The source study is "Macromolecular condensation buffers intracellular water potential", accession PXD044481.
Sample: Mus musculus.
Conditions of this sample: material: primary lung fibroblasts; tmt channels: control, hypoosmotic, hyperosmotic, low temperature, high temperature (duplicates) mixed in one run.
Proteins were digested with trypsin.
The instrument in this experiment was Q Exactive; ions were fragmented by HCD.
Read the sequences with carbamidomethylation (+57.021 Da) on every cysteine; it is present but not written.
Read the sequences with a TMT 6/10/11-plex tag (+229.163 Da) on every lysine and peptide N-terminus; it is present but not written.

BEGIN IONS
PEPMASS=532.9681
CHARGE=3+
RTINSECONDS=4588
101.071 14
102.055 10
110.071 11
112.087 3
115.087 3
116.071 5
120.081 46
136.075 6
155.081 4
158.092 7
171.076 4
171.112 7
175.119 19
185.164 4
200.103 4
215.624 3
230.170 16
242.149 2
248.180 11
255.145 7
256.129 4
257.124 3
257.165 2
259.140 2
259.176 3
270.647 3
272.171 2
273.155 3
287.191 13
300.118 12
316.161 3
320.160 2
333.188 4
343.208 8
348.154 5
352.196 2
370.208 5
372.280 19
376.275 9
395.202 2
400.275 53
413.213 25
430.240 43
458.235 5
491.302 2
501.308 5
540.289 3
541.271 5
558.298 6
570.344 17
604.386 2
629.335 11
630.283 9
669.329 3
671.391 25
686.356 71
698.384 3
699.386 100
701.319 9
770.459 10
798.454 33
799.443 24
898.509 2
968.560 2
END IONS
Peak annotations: imm Q = 101.071 | imm E = 102.055 | imm R-17 = 112.087 | int PG = 155.081 | y1-17 = 158.092 | int P[Oxidation]G = 171.076 | int LG = 171.112 | y1 = 175.119 | int AQ = 200.103 | y4^2 = 215.624 | tag ion = 230.170 | int LGA = 242.149 | int PGT = 256.129 | int GAQ = 257.124 | y2-17 = 259.140 | y5-18^2 = 270.647 | b1 = 287.191 | int P[Oxidation]GE = 300.118 | y3-17 = 316.161 | y3 = 333.188 | int LGAQ = 370.208 | a2 = 372.280 | b2 = 400.275 | y4-17 = 413.213 | y4 = 430.240 | y5-18 = 540.289 | y5-17 = 541.271 | y5 = 558.298 | b4 = 570.344 | y6 = 629.335 | y7-17 = 669.329 | a5 = 671.391 | y7 = 686.356 | b5 = 699.386 | a6 = 770.459 | b6 = 798.454 | y8 = 799.443 | y9 = 898.509 | b8 = 968.560
Possible identities: {"GIP[Oxidation]GEVLGAQPGTR": 0.75}
Observed mass: 1595.882 Da